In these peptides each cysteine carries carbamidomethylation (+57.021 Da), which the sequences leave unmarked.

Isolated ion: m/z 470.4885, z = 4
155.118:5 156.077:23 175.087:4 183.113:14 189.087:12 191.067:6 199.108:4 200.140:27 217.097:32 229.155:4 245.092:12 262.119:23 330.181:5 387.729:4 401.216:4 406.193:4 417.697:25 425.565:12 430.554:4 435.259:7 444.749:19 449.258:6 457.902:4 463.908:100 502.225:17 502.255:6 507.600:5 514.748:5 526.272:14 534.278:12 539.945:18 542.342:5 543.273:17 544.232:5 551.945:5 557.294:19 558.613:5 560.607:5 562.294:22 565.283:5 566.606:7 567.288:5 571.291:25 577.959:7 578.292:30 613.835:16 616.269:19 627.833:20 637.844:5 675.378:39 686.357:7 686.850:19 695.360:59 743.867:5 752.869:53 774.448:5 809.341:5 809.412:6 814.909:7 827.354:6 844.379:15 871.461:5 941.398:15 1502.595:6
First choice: FNLDTREDNVIRKSGD, 99%
Monoisotopic mass: 1877.9232 Da
Share of listed intensity explained: 47%
Cleavages seen: 10 of 15
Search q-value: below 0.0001
Species: Mus musculus
Fragment assignments:
191.067 y2+
245.092 b2-NH3+
262.119 b2+
387.729 y7++
406.193 y4+
444.749 y8++
463.908 y12+++
502.225 DTRE internal
539.945 y14+++
562.294 y5+
577.959 y15+++
675.378 y6+
686.357 y12-H2O++
686.850 y12-NH3++
695.360 y12++
743.867 y13-H2O++
752.869 y13++
774.448 y7+
809.412 y14++
871.461 y8-NH3+

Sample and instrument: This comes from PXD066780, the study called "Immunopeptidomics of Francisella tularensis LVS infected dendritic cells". Protease treatment was omitted before the peptides were measured. Instrument used: Q Exactive.